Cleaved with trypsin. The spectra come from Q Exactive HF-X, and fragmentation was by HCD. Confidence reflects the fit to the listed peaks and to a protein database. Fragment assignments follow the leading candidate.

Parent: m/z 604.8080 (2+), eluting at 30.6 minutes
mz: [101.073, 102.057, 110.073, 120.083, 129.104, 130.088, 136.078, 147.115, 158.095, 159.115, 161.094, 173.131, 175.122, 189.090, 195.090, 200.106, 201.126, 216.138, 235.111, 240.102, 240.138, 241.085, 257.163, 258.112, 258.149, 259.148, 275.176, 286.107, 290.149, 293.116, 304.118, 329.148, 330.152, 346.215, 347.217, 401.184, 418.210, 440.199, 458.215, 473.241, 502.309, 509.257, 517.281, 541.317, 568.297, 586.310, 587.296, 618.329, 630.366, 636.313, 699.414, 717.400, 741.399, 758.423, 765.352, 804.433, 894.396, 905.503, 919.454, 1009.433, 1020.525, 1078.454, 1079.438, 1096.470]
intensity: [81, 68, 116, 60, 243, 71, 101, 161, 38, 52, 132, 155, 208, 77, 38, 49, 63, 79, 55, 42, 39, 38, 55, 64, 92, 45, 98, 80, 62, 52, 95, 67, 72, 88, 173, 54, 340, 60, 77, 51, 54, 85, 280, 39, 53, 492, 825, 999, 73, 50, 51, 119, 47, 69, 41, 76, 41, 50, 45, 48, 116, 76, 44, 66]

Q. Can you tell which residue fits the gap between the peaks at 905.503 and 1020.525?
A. Taking the difference yields 115.022, in agreement with aspartate (D), residue mass 115.027.

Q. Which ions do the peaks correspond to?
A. 101.07 is Imm-Q, 120.08 is Imm-F, 129.10 is y_1-H2O, 130.09 is y_1-NH3, 147.12 is y_1, 161.09 is a_2, 189.09 is b_2, 257.16 is y_2-H2O, 258.15 is y_2-NH3, 275.18 is y_2, 286.11 is b_3-H2O, 304.12 is b_3, 502.31 is y_4, 630.37 is y_5, 741.40 is y_6-NH3, 758.42 is y_6, 905.50 is y_7, 1020.53 is y_8

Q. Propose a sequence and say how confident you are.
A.
1. TSDFQQNIQK: 99%
Apparently also in the isolation window: SKEQYEEDSVTVQDR, 3+, precursor 604.96. Ions: 175.12 is y_1, 216.14 is b_2, 290.15 is y_2, 418.21 is y_3, 473.24 is b_4, 517.28 is y_4, 618.33 is y_5, 717.40 is y_6, 765.35 is b_6, 804.43 is y_7, 894.40 is b_7